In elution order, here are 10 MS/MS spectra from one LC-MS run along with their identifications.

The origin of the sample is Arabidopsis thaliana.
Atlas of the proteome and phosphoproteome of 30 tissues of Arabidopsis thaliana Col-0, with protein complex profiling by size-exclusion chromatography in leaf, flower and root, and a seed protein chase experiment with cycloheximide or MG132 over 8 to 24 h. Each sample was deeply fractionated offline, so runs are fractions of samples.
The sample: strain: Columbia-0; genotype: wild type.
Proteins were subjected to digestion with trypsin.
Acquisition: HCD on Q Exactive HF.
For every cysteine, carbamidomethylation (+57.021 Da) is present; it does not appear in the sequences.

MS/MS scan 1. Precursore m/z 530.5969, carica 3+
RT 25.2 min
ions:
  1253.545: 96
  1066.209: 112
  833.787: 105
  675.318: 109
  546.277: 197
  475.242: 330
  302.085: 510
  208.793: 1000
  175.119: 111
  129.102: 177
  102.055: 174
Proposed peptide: KRLEEEEEAYHR picked at isotope +1 (fairly confident)
Modified residues: none; Calculated monoisotopic mass: 1587.7641 Da
Assigned peaks:
- y3, 475.242
- y4, 546.277
- Imm-E, 102.055
- y1, 175.119
- y5, 675.318

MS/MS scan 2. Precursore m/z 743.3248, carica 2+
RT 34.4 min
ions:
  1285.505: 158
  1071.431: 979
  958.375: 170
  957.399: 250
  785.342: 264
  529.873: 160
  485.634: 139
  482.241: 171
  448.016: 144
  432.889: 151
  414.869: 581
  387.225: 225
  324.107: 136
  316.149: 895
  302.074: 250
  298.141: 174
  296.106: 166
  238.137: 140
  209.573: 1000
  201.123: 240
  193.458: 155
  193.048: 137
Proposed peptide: ISDVNGDTSN(deam)SGYR (fairly confident)
Modified residues: deamidation on N10; Calculated monoisotopic mass: 1484.6379 Da; Source protein: Sorting nexin 2A (SNX2A, Q8L5Z7)
Assigned peaks:
- y10, 1071.431
- b3, 316.149
- y7, 785.342
- y9, 957.399
- b2, 201.123
- b3-H2O, 298.141
- y4, 482.241

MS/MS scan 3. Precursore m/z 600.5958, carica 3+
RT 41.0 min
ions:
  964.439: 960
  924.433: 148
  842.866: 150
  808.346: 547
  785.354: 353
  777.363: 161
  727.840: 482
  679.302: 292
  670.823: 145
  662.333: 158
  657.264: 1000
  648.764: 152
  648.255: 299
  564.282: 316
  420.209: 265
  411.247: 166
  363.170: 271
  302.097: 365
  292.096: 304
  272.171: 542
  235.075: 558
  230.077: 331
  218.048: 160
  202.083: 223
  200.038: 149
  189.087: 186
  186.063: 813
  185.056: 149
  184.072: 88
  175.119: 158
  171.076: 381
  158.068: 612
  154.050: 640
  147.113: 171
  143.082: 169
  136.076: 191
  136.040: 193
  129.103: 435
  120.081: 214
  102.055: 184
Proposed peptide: NDDGGGSGSKFDLEGSEK picked at isotope +1 (confident)
Modified residues: none; Calculated monoisotopic mass: 1797.7653 Da
Assigned peaks:
- y15(2+), 727.840
- y1-H2O, 129.103
- y16(2+), 785.354
- b2, 230.077
- y4, 420.209
- a2, 202.083
- Imm-F, 120.081
- Imm-E, 102.055
- y1, 147.113
- y7, 777.363
- y6, 662.333
- y17(2+), 842.866
- y8, 924.433
- y13(2+), 670.823

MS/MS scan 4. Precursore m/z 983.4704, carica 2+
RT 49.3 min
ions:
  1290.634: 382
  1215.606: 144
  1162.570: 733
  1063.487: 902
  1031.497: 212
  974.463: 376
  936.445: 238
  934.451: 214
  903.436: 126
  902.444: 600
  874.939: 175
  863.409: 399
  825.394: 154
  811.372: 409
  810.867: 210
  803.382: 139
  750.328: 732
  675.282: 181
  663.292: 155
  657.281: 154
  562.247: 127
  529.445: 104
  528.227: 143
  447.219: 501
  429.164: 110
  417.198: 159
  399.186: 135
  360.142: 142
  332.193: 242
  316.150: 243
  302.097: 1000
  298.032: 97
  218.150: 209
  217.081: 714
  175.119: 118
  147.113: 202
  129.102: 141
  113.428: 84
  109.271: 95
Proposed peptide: SEVTEEKVEALSTDDNAK picked at isotope +1 (confident)
Modified residues: none; Calculated monoisotopic mass: 1963.9222 Da
Assigned peaks:
- y10, 1063.487
- y11, 1162.570
- y7, 750.328
- b2, 217.081
- b8, 902.444
- y4, 447.219
- y8, 863.409
- y12, 1290.634
- precursor-NH3(2+), 974.463
- b3, 316.150
- y3, 332.193
- y9, 934.451
- b9, 1031.497
- y2, 218.150
- y1, 147.113
- b6, 675.282
- y16(2+), 874.939
- b4, 417.198
- y6, 663.292
- b6-H2O, 657.281
- y15(2+), 825.394
- b11, 1215.606
- b5-H2O, 528.227
- internal TEE, 360.142
- y1-H2O, 129.102
- b7, 803.382
- b4-H2O, 399.186
- y5, 562.247

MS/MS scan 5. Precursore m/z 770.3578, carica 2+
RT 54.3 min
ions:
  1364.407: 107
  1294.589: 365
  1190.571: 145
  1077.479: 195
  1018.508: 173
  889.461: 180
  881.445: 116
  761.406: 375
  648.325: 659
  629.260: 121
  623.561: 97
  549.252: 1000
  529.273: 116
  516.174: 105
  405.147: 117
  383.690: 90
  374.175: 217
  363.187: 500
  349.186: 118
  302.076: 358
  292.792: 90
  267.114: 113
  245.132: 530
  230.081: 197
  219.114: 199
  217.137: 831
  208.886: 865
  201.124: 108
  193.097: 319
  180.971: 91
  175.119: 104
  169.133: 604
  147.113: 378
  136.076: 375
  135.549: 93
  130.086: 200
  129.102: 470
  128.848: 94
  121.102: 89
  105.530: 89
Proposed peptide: LMEM(ox)EQLVGESEK picked at isotope +1 (confident)
Modified residues: oxidation on M4; Calculated monoisotopic mass: 1537.7004 Da
Assigned peaks:
- y5, 549.252
- a2, 217.137
- y6, 648.325
- b2, 245.132
- y3, 363.187
- y1-H2O, 129.102
- y1, 147.113
- y7, 761.406
- y11, 1294.589
- b3, 374.175
- y1-NH3, 130.086
- y8, 889.461
- y9, 1018.508
- internal M(ox)EQ, 405.147

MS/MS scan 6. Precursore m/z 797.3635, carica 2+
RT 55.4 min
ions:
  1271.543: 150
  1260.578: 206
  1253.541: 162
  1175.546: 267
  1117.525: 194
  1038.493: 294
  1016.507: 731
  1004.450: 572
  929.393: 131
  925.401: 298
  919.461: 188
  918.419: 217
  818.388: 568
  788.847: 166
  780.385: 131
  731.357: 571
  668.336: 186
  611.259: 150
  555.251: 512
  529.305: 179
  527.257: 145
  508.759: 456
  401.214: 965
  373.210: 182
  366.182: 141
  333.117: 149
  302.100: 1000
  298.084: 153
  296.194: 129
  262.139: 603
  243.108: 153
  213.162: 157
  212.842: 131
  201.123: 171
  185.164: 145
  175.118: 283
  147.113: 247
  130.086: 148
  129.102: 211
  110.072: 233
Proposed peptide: GSSSVHIWQGYEDK picked at isotope +1 (fairly confident)
Modified residues: none; Calculated monoisotopic mass: 1591.7267 Da
Assigned peaks:
- y2, 262.139
- b6, 555.251
- y7, 925.401
- y8, 1038.493
- y9, 1175.546
- y1, 147.113
- Imm-H, 110.072
- y1-H2O, 129.102
- b7, 668.336
- y1-NH3, 130.086
- a6, 527.257

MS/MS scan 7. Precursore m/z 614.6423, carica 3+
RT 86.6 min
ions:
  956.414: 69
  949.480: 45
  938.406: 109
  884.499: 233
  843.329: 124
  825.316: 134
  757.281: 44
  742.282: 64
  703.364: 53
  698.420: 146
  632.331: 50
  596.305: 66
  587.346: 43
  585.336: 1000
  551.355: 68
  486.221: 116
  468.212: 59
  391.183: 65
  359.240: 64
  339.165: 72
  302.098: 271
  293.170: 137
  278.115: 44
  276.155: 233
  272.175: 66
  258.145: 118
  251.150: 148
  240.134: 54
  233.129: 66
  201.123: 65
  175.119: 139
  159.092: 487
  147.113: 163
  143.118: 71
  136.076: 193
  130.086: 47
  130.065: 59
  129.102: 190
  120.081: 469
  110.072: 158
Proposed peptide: M(ox)HQEAETIWIPELAR picked at isotope +2 (confident)
Modified residues: oxidation on M1; Calculated monoisotopic mass: 1838.8985 Da
Assigned peaks:
- y5, 585.336
- Imm-W, 159.092
- y7, 884.499
- Imm-H, 110.072
- y6, 698.420
- y1, 175.119
- y5(2+), 293.170
- b7-H2O, 825.316
- b7, 843.329
- b8-H2O, 938.406
- b8, 956.414
- b6, 742.282
- y3, 359.240

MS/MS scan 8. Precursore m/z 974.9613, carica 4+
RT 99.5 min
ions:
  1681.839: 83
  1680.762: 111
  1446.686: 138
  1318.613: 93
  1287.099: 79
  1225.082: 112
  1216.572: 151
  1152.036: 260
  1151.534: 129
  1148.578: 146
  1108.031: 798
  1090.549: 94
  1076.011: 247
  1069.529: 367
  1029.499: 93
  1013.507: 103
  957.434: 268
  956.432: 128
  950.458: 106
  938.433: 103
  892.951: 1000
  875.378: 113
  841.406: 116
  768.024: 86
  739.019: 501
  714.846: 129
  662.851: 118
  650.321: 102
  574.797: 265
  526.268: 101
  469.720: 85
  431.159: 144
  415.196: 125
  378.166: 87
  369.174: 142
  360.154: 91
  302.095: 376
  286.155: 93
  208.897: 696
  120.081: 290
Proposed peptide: DRPNEGSLSIFTEFSPM(ox)ADPSFEPGRPGESAVELGR picked at isotope +2 (fairly confident)
Modified residues: oxidation on M17; Calculated monoisotopic mass: 3893.8166 Da
Assigned peaks:
- y17(2+), 892.951
- y21(2+), 1108.031
- y21(3+), 739.019
- b10, 1069.529
- Imm-F, 120.081
- b9 isotope, 957.434
- y22(2+) isotope, 1152.036
- b11, 1216.572
- internal PM(ox)AD, 431.159
- b13, 1446.686
- b13-H2O(2+), 714.846
- y22(2+), 1151.534
- b9, 956.432
- y13(2+), 662.851
- y23(2+), 1225.082
- b15, 1680.762
- y18(2+), 950.458
- b9-H2O, 938.433
- b12-H2O(2+), 650.321
- b10-H2O(2+), 526.268
- internal FTE-H2O, 360.154
- internal FTE, 378.166
- y22(3+), 768.024
- b9-H2O(2+), 469.720

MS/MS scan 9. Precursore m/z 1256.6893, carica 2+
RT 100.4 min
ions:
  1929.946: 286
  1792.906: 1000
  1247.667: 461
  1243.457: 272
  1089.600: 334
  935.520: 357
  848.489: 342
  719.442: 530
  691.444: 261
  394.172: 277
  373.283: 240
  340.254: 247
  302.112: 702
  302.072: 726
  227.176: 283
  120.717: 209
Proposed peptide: LLILEHGLEASSIEASGPYGTLLK picked at isotope +1 (fairly confident)
Modified residues: none; Calculated monoisotopic mass: 2510.3632 Da
Assigned peaks:
- y18, 1792.906
- b6, 719.442
- precursor-NH3(2+), 1247.667
- y9, 935.520
- y8, 848.489
- b2, 227.176
- b3, 340.254
- y3, 373.283

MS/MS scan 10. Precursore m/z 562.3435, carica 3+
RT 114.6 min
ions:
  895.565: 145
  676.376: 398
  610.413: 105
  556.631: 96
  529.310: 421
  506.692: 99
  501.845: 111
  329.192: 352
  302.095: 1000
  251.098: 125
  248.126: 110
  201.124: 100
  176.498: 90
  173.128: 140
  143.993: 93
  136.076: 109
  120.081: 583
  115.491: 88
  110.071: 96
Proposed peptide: LKVVGLVGELFSLPGR picked at isotope +1 (fairly confident)
Modified residues: none; Calculated monoisotopic mass: 1683.0083 Da
Assigned peaks:
- Imm-F, 120.081
- y5, 529.310
- y6, 676.376
- y3, 329.192
- b9, 895.565
- internal SL-CO, 173.128
- internal SL, 201.124